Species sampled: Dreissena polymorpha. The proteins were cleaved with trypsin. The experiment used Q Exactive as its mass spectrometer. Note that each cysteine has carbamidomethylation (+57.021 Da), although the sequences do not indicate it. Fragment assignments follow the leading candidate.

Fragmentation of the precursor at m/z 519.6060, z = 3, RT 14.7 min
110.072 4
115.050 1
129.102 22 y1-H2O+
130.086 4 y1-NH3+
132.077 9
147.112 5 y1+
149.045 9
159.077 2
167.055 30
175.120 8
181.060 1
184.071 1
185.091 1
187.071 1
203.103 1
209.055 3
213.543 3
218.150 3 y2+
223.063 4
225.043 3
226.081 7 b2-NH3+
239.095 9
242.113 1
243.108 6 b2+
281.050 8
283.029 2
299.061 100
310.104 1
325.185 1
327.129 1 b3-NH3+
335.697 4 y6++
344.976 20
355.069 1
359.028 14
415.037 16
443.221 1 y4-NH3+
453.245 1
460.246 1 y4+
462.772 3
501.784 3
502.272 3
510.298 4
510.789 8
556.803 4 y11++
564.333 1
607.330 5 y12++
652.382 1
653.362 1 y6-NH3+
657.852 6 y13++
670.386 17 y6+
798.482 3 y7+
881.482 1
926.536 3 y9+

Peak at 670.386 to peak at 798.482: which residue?
Between the peaks lies a gap of 128.096, matching lysine (K), for which the residue mass is 128.095.

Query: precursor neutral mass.
Subtract 1.00728 from the m/z and multiply the result by 3: 1555.796 Da.

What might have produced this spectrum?
NQTTGEGAKPLNQAK
P(correct): 99%
Other possibilities: none found